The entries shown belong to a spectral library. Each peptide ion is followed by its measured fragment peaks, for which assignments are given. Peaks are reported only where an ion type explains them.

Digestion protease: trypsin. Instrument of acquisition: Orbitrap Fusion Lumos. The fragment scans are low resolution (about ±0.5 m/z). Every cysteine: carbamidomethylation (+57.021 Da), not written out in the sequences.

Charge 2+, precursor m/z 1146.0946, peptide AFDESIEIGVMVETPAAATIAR
120.1;29 immonium F
175.2;37 y1
334.2;36 b3
442.3;24 y4-H2O
443.3;27 y4-NH3
445.3;18 b4-H2O
460.2;19 y4
463.2;24 b4
532.2;32 b5-H2O
550.2;28 b5
645.4;37 b6-H2O
770.5;71 y8
792.4;31 b7
871.4;61 y9
887.5;19 b8-H2O
1000.5;100 y10
1001.5;23 y10 isotope
1099.6;39 y11
1230.6;75 y12
1329.7;31 y13
1386.7;61 y14
1387.7;25 y14 isotope
Conf.: 90%

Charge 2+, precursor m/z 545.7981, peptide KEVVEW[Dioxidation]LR
158.2;21 y1-NH3
175.2;25 y1
240.3;30 b2-H2O
258.2;13 b2
288.3;9 y2
339.3;9 b3-H2O
357.3;14 b3
489.3;18 y3-NH3
506.3;14 y3
635.4;35 y4
734.5;60 y5
833.5;100 y6
834.5;9 y6 isotope
944.6;11 y7-H2O
962.5;80 y7
963.6;11 y7 isotope
Conf.: 90%